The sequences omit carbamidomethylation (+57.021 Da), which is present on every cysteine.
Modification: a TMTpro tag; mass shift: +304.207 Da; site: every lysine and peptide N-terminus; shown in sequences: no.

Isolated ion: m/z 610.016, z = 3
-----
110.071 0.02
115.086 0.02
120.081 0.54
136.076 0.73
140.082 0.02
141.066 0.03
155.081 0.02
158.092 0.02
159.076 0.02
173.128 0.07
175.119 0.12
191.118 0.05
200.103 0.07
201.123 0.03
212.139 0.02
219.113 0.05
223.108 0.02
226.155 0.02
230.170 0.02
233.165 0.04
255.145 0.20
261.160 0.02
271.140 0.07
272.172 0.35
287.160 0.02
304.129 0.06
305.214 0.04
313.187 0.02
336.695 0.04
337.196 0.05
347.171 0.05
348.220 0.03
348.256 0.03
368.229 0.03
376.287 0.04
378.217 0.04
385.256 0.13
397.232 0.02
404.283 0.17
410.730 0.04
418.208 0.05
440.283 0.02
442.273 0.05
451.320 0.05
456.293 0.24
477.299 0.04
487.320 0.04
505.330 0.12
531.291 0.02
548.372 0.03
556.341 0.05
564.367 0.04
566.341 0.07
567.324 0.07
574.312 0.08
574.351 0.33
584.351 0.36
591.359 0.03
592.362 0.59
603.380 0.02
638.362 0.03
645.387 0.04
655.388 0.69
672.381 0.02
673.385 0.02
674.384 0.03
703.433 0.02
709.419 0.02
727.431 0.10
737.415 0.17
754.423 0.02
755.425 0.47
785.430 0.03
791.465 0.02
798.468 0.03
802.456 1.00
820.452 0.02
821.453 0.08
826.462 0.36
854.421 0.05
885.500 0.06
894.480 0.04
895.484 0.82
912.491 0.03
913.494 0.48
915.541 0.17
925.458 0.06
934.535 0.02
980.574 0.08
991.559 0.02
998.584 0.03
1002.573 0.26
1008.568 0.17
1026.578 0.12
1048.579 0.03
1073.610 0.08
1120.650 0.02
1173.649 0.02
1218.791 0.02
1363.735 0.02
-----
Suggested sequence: VTSYASLFAQALPR
Est. probability: 99%
PTMs: only the fixed ones | Calculated mass: 1827.0215 Da | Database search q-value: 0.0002 | Neutral mass: 1827.026 Da
Peak identities: 120.081 -> immonium F, 136.076 -> immonium Y, 141.066 -> internal-AS-H2O, 158.092 -> y1-NH3, 159.076 -> internal-AS, 173.128 -> internal-SL-CO, 175.119 -> y1, 191.118 -> internal-FA-CO, 200.103 -> internal-AQ, 201.123 -> internal-SL, 219.113 -> internal-FA, 233.165 -> internal-LF-CO, 255.145 -> y2-NH3, 261.160 -> internal-LF, 271.140 -> internal-AQA, 272.172 -> y2, 305.214 -> cleaved tag, 313.187 -> internal-QAL, 347.171 -> internal-FAQ, 368.229 -> y3-NH3, 376.287 -> a1, 385.256 -> y3, 404.283 -> b1, 418.208 -> internal-FAQA, 456.293 -> y4, 487.320 -> b2-H2O, 505.330 -> b2, 564.367 -> a3, 567.324 -> y5-NH3, 574.351 -> b3-H2O, 584.351 -> y5, 592.362 -> b3, 638.362 -> y6-NH3, 655.388 -> y6, 727.431 -> a4, 737.415 -> b4-H2O, 755.425 -> b4, 785.430 -> y7-NH3, 798.468 -> a5, 802.456 -> y7, 826.462 -> b5, 885.500 -> a6, 895.484 -> b6-H2O, 913.494 -> b6, 915.541 -> y8, 998.584 -> a7, 1002.573 -> y9, 1008.568 -> b7-H2O, 1026.578 -> b7, 1073.610 -> y10, 1173.649 -> b8

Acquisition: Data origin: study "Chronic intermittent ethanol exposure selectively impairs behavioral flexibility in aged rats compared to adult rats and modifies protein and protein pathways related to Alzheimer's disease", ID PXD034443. The sample was prepared from Rattus norvegicus. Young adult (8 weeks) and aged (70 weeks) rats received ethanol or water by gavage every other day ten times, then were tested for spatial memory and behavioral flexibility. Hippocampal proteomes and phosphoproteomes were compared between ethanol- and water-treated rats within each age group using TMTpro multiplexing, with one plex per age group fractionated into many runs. The sample: material: hippocampus; time: aged (70 weeks old at start); tmt mix: ethanol gavage and water gavage rats; fraction: 22. Proteolysis: trypsin. For these measurements the instrument was Q Exactive HF.